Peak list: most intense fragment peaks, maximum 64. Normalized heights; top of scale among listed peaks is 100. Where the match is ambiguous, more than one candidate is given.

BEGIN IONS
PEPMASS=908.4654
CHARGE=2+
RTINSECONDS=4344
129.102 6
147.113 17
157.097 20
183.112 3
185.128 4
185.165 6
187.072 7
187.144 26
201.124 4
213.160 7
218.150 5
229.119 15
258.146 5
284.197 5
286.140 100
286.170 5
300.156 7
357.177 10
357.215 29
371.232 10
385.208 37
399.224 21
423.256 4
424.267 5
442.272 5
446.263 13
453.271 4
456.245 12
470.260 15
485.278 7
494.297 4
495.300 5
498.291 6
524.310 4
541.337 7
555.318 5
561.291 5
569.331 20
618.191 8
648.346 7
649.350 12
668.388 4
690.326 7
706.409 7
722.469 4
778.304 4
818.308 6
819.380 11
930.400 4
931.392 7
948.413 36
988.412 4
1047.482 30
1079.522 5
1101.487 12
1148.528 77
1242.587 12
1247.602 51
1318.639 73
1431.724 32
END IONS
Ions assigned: 129.102 = a2, 147.113 = y1, 157.097 = b2, 185.128 = internal-IA, 185.165 = internal-VI-CO, 187.072 = internal-GE, 201.124 = y2-NH3, 213.160 = internal-VI, 218.150 = y2, 229.119 = internal-EV, 258.146 = a3, 284.197 = internal-VIA, 286.140 = b3, 300.156 = internal-DIA, 357.215 = a4, 385.208 = b4, 399.224 = internal-GEVI, 446.263 = y4, 498.291 = b5, 541.337 = a6, 561.291 = y5, 569.331 = b6, 690.326 = y6, 819.380 = y7, 930.400 = y8-H2O, 931.392 = y8-NH3, 948.413 = y8, 1047.482 = y9, 1148.528 = y10, 1247.602 = y11, 1318.639 = y12, 1431.724 = y13
Suggested sequence: VGEVIAVTVEEEDDIAK
Probability correct: 0.99
Chemical formula: C78H130N18O31 | Theoretical neutral mass: 1814.9149 Da | Precursor mass error: +0.7 ppm | Intensity explained: 76% | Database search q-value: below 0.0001 | Protein match: Acetyltransferase component of pyruvate dehydrogenase complex (LOC101244498, A0A3Q7H441) | Location: 199-215 | Protein's organism: Solanum lycopersicum | Neutral mass: 1814.916 Da | Residues whose order the peaks leave open: V1-G2, D14-I15

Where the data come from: The origin of the sample is Solanum lycopersicum. The sample: strain: Micro-Tom; material: stamens from 10 mm floral buds. The proteins underwent trypsin digestion. MS instrument: Q Exactive.